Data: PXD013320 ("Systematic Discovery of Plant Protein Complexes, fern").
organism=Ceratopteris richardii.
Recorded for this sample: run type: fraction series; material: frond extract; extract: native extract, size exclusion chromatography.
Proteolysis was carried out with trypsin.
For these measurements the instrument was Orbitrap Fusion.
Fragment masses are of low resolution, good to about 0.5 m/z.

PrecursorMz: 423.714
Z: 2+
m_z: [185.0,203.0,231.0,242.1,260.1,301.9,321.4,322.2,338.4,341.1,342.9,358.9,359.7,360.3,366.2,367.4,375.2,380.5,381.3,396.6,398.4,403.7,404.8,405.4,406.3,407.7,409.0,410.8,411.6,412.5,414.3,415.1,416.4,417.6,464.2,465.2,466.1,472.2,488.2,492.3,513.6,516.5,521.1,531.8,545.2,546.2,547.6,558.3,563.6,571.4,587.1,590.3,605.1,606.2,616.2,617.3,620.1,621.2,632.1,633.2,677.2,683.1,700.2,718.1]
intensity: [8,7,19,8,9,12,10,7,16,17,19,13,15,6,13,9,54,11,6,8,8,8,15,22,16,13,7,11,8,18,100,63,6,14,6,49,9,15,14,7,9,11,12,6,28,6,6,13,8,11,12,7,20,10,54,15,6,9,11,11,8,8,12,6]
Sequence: DDAGEVLK - 99%
Mods: none
Molecular formula: C35H59N9O15
Monoisotopic mass: 845.4131 Da
Intensity explained: 33%
Bonds covered: 6 of 7
Measured neutral mass: 845.413 Da
Fragment matches:
  260.1 y2
  488.2 y4
  545.2 y5
  616.2 y6
  366.2 y7^2+
  231.0 b2
  301.9 b3
  587.1 b6
  700.2 b7
  242.1 y2-18
  203.0 a2
  341.1 b4-18 or y3-18
  414.3 p-18^2+
  546.2 y5 M+1
  617.3 y6 M+1